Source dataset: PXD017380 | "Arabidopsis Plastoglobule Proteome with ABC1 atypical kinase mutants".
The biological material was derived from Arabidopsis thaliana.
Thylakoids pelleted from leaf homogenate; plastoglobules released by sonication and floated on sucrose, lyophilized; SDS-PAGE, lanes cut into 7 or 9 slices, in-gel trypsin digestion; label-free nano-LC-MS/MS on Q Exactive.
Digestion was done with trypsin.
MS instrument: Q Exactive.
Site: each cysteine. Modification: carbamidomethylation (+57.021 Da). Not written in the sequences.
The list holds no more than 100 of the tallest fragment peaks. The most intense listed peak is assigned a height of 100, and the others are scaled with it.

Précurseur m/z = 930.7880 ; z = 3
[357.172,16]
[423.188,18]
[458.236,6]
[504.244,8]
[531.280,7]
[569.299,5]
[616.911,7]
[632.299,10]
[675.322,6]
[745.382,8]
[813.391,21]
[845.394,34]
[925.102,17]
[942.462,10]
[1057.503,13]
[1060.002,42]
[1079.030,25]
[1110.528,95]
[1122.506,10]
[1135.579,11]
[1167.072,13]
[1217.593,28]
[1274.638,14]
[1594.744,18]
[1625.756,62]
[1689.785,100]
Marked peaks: y4 (504.24) | y5 (632.30) | y14 (1689.79) | y14 2+ (845.39) | y19 2+ (1060.00) | y20 2+ (1110.53) | y21 2+ (1167.07) | y22 2+ (1217.59) | b3 (357.17) | y8-CH4SO (942.46) | y14-CH4SO 2+ (813.39) | prec-NH3 3+ (925.10)
Peptide: QDITITGASTLPKDEVDQM[Oxidation]VQEAER
Conf.: 0.90
Chemical formula: C115H192N32O46S
Calculated mass: 2789.3389 Da
Precursor error: +1.2 ppm
Explained intensity: 65%
Bond coverage: 7 of 24
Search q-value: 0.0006
Measured neutral mass: 2789.342 Da